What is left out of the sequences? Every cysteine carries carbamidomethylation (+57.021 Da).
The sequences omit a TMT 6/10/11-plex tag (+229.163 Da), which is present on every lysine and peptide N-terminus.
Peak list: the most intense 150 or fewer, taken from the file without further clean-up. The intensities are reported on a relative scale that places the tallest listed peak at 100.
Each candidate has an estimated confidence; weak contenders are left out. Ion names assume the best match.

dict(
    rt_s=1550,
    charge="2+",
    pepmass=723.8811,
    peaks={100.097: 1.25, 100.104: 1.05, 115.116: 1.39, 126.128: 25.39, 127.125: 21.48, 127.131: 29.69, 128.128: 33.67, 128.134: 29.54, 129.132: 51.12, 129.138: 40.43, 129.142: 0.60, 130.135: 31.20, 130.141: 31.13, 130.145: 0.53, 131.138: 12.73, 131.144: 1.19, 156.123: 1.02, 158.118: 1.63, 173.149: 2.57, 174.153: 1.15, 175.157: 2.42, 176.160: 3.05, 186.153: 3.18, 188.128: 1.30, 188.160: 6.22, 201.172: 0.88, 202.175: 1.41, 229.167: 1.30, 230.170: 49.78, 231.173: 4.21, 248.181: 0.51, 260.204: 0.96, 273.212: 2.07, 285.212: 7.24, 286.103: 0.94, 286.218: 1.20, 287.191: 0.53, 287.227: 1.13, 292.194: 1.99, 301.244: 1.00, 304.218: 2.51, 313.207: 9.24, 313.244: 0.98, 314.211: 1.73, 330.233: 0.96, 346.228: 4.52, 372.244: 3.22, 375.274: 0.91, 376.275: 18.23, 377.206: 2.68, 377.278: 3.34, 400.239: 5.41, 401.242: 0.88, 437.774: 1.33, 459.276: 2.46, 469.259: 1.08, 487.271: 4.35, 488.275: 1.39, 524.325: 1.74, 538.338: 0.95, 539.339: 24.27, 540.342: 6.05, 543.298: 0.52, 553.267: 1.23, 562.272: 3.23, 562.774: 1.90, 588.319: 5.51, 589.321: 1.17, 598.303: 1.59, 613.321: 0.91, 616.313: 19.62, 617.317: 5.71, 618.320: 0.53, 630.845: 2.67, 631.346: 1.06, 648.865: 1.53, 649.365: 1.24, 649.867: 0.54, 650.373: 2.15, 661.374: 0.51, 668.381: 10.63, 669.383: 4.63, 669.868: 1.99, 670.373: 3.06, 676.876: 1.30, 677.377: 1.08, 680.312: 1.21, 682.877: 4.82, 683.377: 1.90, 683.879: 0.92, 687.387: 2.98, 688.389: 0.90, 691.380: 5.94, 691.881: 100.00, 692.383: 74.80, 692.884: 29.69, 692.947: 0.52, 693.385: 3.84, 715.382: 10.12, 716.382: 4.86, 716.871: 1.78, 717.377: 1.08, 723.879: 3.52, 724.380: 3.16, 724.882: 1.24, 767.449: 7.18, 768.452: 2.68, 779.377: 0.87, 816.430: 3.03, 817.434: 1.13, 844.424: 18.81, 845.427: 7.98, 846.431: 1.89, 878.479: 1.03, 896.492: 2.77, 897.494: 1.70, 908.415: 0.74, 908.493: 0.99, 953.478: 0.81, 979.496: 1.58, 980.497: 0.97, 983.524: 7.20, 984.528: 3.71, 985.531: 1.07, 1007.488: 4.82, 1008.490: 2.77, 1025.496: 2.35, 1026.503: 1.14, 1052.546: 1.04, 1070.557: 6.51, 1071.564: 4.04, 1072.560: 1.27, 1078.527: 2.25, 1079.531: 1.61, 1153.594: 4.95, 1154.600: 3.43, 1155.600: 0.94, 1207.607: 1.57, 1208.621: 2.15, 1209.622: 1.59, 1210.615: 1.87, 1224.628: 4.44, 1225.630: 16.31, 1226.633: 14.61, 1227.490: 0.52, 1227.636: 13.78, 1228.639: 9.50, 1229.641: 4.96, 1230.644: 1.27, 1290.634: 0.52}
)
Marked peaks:
126.128	reporter ion
127.125	reporter ion
127.131	reporter ion
128.128	reporter ion
128.134	reporter ion
129.132	reporter ion
129.138	reporter ion
129.142	reporter ion
130.135	reporter ion
130.141	reporter ion
130.145	reporter ion
131.138	reporter ion
131.144	reporter ion
230.170	tag ion
231.173	tag ion 13C
376.275	y1+
377.206	b1+
377.278	y1+ 13C
400.239	b2-CH4SO+
401.242	b2-CH4SO+ 13C
487.271	b3-CH4SO+
488.275	b3-CH4SO+ 13C
539.339	y2+
540.342	y2+ 13C
616.313	b4-CH4SO+
617.317	b4-CH4SO+ 13C
618.320	b4-CH4SO+ 13C2
650.373	y3-H2O+
668.381	y3+
669.383	y3+ 13C
680.312	b4+
691.881	precursor-CH4SO++
692.383	precursor-CH4SO++ 13C
692.884	precursor-CH4SO++ 13C2
693.385	precursor-CH4SO++ 13C3
715.382	b5-CH4SO+
716.382	b5-CH4SO+ 13C
723.879	precursor++
724.380	precursor++ 13C
724.882	precursor++ 13C2
767.449	y4+
768.452	y4+ 13C
779.377	b5+
844.424	b6-CH4SO+
845.427	b6-CH4SO+ 13C
846.431	b6-CH4SO+ 13C2
878.479	y5-H2O+
896.492	y5+
897.494	y5+ 13C
908.415	b6+
983.524	y6+
984.528	y6+ 13C
985.531	y6+ 13C2
1007.488	b7-CH4SO+
1008.490	b7-CH4SO+ 13C
1052.546	y7-H2O+
1070.557	y7+
1071.564	y7+ 13C
1072.560	y7+ 13C2
Top hit: M(+15.99)SSEVEYK
Confidence in the match: 0.99
Lower-ranked matches: n/a
Modifications: oxidation on M1
Chemical formula: C57[13C]8H105N11[15N]2O21S
Mass error: -0.1 ppm
Intensity explained: 77%
Backbone bonds with an ion: 7 of 7
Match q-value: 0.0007
Protein: Nebulin-related-anchoring protein (Nrap, Q80XB4)
Organism: Mus musculus
Measured neutral mass: 1445.748 Da

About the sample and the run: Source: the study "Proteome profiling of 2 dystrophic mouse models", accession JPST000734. In terms of species, the sample is from Mus musculus. enzyme=trypsin. Data were collected with HCD fragmentation on Q Exactive.